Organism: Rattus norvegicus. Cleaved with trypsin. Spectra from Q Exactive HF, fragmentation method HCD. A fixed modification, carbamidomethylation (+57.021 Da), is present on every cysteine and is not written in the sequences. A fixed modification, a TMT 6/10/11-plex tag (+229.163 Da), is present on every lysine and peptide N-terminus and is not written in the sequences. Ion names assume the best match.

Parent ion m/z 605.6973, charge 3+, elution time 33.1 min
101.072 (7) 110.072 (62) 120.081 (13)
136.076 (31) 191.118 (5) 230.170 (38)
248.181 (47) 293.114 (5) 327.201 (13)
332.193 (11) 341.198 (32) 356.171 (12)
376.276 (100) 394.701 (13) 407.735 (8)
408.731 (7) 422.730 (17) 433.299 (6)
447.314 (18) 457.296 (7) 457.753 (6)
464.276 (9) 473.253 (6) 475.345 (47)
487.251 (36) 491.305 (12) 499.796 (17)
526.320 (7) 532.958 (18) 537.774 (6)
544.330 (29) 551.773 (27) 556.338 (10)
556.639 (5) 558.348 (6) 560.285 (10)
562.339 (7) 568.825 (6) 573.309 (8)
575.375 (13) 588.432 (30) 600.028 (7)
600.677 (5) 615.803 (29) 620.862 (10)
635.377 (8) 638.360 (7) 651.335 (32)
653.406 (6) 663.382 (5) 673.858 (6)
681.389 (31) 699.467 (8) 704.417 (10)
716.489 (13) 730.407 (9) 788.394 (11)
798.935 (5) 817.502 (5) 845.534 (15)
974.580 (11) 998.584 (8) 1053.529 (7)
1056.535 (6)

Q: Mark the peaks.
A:
* 376.276 = y1
* 447.314 = y2
* 575.375 = y3
* 704.417 = y4
* 817.502 = y5
* 407.735 = b5(2+)
* 464.276 = b6(2+)
* 998.584 = b7
* 499.796 = b7(2+)
* 556.338 = b8(2+)
* 620.862 = b9(2+)
* 558.348 = y3-NH3
* 600.028 = precursor-NH3(3+)
* 101.072 = Imm-Q
* 230.170 = intact tag

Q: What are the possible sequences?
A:
1. RVAEELALEQAK | 0.99
Probable second peptide in the scan: NISHYEEQLVK, charge 3, m/z 606.68; its peaks: b2 457.296, y2 475.345, b3 544.330, y3 588.432, b4 681.389, y4 716.489, y5 845.534, y6 974.580